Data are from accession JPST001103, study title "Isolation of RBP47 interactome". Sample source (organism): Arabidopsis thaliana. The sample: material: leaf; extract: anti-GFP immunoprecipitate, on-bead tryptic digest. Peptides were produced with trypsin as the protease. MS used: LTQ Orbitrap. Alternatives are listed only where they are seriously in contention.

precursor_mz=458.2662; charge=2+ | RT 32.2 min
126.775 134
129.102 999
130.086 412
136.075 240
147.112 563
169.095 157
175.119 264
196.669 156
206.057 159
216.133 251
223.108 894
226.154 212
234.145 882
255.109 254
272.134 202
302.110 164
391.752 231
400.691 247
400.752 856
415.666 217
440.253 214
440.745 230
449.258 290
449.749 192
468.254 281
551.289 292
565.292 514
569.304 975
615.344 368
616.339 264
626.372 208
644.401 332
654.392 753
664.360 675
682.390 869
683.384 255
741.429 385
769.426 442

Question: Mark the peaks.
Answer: 147.112 -> y1 | 234.145 -> y2 | 644.401 -> y6 | 400.752 -> y7++ | 272.134 -> b2 | 468.254 -> b4 | 569.304 -> b5 | 682.390 -> b6 | 769.426 -> b7 | 129.102 -> y1-H2O | 130.086 -> y1-NH3 | 216.133 -> y2-H2O | 391.752 -> y7-H2O++ | 255.109 -> b2-NH3 | 551.289 -> b5-H2O | 654.392 -> a6 | 741.429 -> a7 | 449.258 -> prec-H2O++ | 449.749 -> prec-NH3++

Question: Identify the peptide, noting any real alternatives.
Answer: DRPVTLSK (0.99)

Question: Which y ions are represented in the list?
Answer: y1, y2, y6 and y7.